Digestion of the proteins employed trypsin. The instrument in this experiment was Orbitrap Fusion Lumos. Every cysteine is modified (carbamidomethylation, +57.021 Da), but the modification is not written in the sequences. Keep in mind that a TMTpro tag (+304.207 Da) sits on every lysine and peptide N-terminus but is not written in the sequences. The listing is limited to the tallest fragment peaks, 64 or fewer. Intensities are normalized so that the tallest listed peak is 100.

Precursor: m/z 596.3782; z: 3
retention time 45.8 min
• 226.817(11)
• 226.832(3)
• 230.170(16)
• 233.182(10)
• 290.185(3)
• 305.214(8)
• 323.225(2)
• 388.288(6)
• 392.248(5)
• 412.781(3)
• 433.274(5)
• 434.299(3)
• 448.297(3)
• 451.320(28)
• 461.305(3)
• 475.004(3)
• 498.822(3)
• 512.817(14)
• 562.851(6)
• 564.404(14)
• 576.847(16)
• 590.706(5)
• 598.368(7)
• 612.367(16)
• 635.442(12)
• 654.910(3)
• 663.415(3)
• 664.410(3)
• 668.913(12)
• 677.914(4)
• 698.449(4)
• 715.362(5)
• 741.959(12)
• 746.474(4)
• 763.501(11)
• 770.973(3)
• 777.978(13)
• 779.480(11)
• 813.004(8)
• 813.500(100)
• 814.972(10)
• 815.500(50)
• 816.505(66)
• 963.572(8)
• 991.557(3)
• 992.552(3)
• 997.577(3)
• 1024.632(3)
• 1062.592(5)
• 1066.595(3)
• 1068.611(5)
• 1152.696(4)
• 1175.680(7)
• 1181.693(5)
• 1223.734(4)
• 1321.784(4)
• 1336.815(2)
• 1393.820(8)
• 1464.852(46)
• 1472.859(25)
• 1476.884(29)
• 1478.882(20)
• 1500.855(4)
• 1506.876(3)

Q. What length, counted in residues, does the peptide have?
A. Number of residues: 8.

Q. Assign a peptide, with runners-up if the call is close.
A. SKAEQALK, probability 99%

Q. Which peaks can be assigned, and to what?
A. 451.320 [y(1)]; 612.367 [b(6)^2+]; 576.847 [b(5)^2+]; 512.817 [b(4)^2+]; 564.404 [y(2)]; 635.442 [y(3)]; 668.913 [b(7)^2+]; 763.501 [y(4)]; 963.572 [y(6)]; 305.214 [whole tag]; 392.248 [b(1)]; 590.706 [precursor-NH3^3+]; 698.449 [y(7)^2+]; 1223.734 [b(6)]; 1152.696 [b(5)]; 746.474 [y(4)-NH3]; 448.297 [b(3)^2+]; 1024.632 [b(4)]; 412.781 [b(2)^2+]; 434.299 [y(1)-NH3]; 1336.815 [b(7)]

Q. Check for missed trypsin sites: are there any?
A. 1, located after K2.

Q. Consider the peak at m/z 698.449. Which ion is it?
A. For m/z 698.449, the assignment is y(7)^2+: the last 7 residues (KAEQALK), charge 2+.

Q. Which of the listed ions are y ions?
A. y1, y2, y3, y4, y6 and y7.

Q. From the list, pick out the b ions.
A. b1, b2, b3, b4, b5, b6 and b7.